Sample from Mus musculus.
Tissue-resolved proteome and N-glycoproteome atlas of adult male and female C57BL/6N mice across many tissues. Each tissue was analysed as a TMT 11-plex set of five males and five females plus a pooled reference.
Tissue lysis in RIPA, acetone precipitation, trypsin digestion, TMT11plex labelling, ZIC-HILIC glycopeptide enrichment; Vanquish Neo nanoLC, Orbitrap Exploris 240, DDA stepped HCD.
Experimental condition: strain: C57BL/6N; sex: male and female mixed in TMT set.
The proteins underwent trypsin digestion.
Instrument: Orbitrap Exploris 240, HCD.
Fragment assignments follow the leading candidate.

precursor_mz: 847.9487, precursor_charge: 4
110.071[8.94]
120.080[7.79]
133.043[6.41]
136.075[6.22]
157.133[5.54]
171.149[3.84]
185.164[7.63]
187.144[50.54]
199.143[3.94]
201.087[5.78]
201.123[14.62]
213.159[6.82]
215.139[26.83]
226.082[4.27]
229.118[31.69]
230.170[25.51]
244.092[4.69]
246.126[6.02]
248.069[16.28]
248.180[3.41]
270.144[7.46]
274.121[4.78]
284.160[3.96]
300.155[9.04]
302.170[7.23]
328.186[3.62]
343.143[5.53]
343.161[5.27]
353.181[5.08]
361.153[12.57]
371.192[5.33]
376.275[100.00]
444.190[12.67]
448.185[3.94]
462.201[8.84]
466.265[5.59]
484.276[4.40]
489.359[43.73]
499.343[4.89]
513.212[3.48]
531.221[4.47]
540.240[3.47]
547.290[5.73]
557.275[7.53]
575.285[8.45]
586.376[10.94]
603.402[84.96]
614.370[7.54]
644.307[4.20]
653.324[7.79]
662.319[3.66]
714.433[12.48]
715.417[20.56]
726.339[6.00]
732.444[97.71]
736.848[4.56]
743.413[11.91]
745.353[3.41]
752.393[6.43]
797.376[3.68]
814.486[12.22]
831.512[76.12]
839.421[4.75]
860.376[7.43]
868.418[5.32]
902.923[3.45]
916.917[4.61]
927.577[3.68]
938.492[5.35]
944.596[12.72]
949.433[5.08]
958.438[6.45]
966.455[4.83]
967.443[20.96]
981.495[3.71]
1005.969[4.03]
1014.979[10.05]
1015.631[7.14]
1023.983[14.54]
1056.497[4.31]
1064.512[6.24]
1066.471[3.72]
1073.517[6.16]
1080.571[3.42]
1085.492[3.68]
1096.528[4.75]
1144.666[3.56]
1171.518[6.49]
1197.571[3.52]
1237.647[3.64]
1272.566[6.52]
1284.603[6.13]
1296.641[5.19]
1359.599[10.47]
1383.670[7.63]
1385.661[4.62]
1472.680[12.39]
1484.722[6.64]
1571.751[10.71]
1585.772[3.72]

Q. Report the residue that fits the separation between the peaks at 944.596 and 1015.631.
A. A gap of 71.035 fits alanine (A), residue mass 71.037.

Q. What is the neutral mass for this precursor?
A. 3387.766 Da, i.e. (m/z − 1.00728) × 4.

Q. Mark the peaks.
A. 110.071 [imm(H)]; 133.043 [imm(C(cam))]; 171.149 [int(VV-CO)]; 185.164 [int(LV-CO)]; 187.144 [a2]; 199.143 [int(VV)]; 201.087 [int(EA)]; 201.123 [int(LS)]; 213.159 [int(LV)]; 215.139 [b2]; 226.082 [int(EN-H2O)]; 229.118 [int(DL)]; 230.170 [intact tag]; 244.092 [int(EN)]; 246.126 [int(C[+57.0215]L-CO)]; 248.069 [int(SC[+57.0215])]; 274.121 [int(C[+57.0215]L)]; 284.160 [b3-H2O]; 300.155 [int(VEA)]; 302.170 [b3]; 328.186 [int(DLV)]; 343.143 [int(LSC[+57.0215]-H2O)]; 343.161 [int(VEN)]; 361.153 [int(LSC[+57.0215])]; 376.275 [y1]; 444.190 [b4-H2O]; 448.185 [int(SC[+57.0215]LS)]; 462.201 [b4]; 489.359 [y2]; 547.290 [a5]; 557.275 [b5-H2O]; 575.285 [b5]; 586.376 [y3-NH3]; 603.402 [y3]; 644.307 [b6-H2O]; 662.319 [b6]; 714.433 [y4-H2O]; 715.417 [y4-NH3]; 732.444 [y4]; 745.353 [b7-H2O]; 814.486 [y5-NH3]; 831.512 [y5]; 927.577 [y6-NH3]; 944.596 [y6]; 958.438 [b19-H2O²⁺]; 967.443 [b19²⁺]; 1014.979 [b20-H2O²⁺]; 1015.631 [y7]; 1023.983 [b20²⁺]; 1064.512 [b21-H2O²⁺]; 1066.471 [b10]; 1073.517 [b21²⁺]; 1144.666 [y8]

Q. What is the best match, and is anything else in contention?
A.
  TLSC[+57.0215]LSTSTDAASVVHSTDLVVEAIVENLK[+229.1629]: 99%

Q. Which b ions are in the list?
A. b2, b3, b4, b5, b6, b10, b19, b20 and b21.

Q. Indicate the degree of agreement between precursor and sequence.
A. Taking 847.9484 as the calculated m/z, the error equals +0.3 ppm.

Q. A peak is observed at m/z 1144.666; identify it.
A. The ion y8 accounts for m/z 1144.666: the last 8 residues (EAIVENLK), charge 1+.

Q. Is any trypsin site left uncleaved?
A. No missed sites.